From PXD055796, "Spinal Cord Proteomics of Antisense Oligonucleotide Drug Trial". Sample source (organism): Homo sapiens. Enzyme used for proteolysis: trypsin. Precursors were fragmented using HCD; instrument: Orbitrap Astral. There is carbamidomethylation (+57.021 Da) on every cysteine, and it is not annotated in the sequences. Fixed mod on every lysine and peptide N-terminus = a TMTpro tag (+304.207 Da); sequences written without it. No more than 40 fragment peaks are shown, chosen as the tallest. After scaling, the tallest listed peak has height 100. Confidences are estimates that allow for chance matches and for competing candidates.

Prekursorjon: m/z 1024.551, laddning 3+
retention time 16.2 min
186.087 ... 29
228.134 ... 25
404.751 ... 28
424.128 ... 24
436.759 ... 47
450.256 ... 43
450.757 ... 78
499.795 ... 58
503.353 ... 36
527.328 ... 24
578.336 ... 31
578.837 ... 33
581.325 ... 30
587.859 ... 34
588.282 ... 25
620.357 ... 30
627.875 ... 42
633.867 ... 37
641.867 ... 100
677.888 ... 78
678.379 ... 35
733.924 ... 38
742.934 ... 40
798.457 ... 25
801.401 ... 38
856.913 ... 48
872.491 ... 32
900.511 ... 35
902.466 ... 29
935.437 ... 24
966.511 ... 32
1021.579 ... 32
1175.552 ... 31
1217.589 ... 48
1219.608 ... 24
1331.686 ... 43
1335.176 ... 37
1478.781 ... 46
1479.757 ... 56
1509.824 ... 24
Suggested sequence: VVVCHVVGQAIQFLVSETPALGAGCR
Confidence: probable
Theoretical neutral mass: 3070.6381 Da
Backbone bonds with an ion: 8 of 25
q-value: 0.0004
Source protein: C2 domain-containing protein 2 (C2CD2, Q9Y426)
Location: 127-152
Organism: Homo sapiens
Interpreted peaks: y8 801.401; y9 902.466; y12 1217.589; b2 503.353; b5^2+ 450.256; b6^2+ 499.795; b9^2+ 641.867; b11^2+ 733.924; int GAG 186.087